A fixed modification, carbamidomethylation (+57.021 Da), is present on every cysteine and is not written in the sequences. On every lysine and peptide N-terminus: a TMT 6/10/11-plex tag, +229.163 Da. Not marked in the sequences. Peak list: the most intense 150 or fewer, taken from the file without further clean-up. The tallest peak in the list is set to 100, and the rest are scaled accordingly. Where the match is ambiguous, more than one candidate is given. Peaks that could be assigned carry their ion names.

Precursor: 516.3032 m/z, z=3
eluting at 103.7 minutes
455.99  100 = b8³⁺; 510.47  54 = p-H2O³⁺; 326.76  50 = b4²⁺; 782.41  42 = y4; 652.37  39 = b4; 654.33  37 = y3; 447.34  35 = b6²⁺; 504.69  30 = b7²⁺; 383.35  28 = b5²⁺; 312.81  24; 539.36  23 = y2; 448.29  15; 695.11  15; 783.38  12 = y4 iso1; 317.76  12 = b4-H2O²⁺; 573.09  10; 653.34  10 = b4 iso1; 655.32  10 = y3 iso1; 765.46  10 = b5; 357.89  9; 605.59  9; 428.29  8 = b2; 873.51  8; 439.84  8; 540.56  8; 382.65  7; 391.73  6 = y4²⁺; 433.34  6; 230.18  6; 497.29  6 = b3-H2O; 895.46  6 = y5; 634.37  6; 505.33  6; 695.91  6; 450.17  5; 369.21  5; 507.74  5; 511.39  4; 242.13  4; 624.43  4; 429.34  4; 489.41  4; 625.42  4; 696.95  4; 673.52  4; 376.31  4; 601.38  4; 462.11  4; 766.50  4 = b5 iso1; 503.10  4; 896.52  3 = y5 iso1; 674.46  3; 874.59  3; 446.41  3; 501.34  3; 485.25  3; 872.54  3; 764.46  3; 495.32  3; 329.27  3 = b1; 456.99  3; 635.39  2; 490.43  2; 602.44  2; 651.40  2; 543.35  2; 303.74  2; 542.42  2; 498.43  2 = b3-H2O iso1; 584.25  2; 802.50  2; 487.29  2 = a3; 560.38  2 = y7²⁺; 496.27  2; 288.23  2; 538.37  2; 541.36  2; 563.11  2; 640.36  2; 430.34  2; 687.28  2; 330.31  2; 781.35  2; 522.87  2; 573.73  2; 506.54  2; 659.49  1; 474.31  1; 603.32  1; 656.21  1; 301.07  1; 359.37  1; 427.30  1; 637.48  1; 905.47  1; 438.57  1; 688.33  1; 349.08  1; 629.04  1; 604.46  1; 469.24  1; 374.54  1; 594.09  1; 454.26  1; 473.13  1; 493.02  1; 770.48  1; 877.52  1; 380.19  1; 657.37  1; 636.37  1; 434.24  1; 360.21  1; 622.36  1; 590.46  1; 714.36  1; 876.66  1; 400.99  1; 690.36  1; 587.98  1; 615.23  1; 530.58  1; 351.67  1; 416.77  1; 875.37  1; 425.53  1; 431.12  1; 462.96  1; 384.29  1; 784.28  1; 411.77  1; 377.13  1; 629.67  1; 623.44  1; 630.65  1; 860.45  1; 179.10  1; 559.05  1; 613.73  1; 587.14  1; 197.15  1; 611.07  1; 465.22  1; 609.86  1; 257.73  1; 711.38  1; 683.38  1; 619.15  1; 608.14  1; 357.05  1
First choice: VVSHLQDKY
Posterior probability: 0.99
Alternative assignments: none found
Chemical formula: C65[13C]8H117N15[15N]2O19; Precursor error: -2.8 ppm; Share of listed intensity explained: 61%; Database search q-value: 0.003; Residues the ladder does not order: S3-H4

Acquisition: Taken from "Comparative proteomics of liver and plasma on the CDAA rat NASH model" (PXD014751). Sample organism: Rattus norvegicus. Sample conditions: strain: Han Wistar (RjHan:WI); time: 12 weeks on diet; diet: CDAA and CSAA animals mixed in one TMT plex. enzyme=trypsin. Fragment spectra were generated by CID and measured on Orbitrap Fusion Lumos. Fragment m/z values are accurate only to about 0.5.